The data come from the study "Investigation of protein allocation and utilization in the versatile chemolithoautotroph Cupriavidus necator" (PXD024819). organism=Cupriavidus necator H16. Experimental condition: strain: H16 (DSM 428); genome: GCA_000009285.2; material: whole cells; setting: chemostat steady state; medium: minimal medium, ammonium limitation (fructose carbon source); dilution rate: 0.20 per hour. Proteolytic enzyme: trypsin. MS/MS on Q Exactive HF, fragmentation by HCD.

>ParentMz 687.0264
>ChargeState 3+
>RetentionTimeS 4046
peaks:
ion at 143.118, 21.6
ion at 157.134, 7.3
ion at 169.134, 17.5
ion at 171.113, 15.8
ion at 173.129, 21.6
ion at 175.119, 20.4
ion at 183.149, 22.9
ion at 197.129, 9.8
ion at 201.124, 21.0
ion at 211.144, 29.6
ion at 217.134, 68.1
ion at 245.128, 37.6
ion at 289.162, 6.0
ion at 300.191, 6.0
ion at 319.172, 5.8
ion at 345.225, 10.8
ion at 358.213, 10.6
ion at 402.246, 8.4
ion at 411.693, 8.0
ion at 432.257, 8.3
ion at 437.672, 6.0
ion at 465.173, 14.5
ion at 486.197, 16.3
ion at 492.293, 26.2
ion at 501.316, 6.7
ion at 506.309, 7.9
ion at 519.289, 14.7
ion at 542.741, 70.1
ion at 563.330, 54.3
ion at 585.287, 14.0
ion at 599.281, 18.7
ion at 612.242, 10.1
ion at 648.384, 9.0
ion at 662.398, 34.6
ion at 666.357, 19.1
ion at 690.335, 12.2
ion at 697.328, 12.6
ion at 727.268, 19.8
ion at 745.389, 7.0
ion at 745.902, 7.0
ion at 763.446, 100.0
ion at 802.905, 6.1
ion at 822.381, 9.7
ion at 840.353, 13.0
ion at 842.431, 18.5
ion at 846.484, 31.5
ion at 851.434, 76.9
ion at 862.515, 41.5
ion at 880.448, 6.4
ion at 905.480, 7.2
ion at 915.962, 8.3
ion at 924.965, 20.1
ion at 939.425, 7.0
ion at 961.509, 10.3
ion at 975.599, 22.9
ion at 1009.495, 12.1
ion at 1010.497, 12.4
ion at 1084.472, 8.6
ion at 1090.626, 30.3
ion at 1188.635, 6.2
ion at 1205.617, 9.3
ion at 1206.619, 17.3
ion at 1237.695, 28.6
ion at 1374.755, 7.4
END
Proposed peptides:
  IPFPDN[Deamidated]HFDLVTVAFGLR - firm
Mods: deamidation on N6
Monoisotopic mass: 2058.0575 Da
Mass error: -0.0 ppm
Matched intensity: 75%
Protein's organism: Cupriavidus necator
Observed mass: 2058.057 Da
Residues the ladder does not order: I1-P2, G16-L17
Assigned peaks:
VA-CO internal: 143.118
VA internal: 171.113
VT-CO internal: 173.129
y1: 175.119
a2: 183.149
VT internal: 201.124
b2: 211.144
PF-CO internal: 217.134
PF internal: 245.128
VTV internal: 300.191
y3: 345.225
b3: 358.213
b7++: 411.693
PDN[Deamidated]H internal: 465.173
y4: 492.293
b9++: 542.741
y5: 563.330
b10++: 599.281
PDN[Deamidated]HF internal: 612.242
y6: 662.398
b12-H2O++: 690.335
PDN[Deamidated]HFD internal: 727.268
y13++: 745.389
y7: 763.446
y14++: 802.905
b7: 822.381
y15-H2O++: 842.431
y15++: 851.434
y8: 862.515
y16-H2O++: 915.962
y16++: 924.965
y9: 975.599
b9: 1084.472
y10: 1090.626
y11: 1237.695
y12: 1374.755